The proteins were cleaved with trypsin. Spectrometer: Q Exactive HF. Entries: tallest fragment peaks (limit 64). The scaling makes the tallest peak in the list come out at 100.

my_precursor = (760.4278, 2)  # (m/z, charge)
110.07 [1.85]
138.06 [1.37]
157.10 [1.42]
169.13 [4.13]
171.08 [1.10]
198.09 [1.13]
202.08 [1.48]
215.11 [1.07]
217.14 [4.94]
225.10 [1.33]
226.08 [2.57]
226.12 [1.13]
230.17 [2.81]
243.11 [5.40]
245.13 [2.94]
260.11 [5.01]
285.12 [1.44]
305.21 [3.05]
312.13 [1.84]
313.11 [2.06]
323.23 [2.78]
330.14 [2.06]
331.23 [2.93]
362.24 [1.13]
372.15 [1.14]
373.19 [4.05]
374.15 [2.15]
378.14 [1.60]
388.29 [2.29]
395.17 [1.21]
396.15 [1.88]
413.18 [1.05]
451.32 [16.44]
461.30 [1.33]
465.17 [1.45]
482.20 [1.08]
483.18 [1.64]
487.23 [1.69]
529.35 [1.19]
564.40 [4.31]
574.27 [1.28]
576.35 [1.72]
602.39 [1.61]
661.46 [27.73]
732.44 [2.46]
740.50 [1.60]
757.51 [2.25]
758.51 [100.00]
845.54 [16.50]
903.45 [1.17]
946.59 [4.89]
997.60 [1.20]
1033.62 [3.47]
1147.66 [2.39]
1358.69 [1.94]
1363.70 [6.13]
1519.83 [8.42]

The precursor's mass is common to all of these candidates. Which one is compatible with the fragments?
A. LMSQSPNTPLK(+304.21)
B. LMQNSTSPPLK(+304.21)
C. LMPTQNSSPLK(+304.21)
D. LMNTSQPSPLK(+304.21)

Option B.

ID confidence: very strong
Assigned peaks: y4 758.51, y3 661.46, y5 845.54, y1 451.32, QN internal 243.11, MQ internal 260.11, a2 217.14, y6 946.59, y2 564.40, b3 373.19, y7 1033.62, cleaved tag 305.21, b2 245.13, y8 1147.66, MQN internal 374.15, QNS internal 330.14, QNS-H2O internal 312.13, b4 487.23, y4-H2O 740.50, NS internal 202.08, b5 574.27, QN-CO internal 215.11